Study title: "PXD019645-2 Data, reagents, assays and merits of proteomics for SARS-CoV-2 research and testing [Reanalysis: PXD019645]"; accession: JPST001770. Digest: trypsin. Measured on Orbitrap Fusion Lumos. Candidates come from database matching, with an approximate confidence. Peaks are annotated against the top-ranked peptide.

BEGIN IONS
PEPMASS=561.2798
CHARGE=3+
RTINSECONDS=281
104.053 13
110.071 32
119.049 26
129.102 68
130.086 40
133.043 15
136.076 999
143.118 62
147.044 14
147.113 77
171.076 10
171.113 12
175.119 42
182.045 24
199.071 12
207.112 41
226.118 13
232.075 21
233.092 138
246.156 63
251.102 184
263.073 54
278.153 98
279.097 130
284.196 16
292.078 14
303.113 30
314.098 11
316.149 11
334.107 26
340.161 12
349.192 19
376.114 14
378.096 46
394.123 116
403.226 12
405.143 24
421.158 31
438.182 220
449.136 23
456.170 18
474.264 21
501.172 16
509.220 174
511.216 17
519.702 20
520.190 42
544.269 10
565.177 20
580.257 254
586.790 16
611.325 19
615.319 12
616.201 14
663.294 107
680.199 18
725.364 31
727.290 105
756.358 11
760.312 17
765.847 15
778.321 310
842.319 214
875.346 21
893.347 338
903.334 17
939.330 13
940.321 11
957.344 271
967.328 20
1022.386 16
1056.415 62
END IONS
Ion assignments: y1 +R at 175.119 | y3 +ID at 403.226 | y4 +A at 474.264 | y5 +H at 611.325 | y6 +N at 725.364 | y13^2 at 756.358 | b2 +GL at 171.113 | a2 at 143.118 | imm(H) at 110.071
Suggested sequence: GLDSNKNEVNHAIDR [0.90]
Modified residues: none; Formula: C68H112N24O26; Calculated mass: 1680.8180 Da; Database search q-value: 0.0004; Measured neutral mass: 1680.818 Da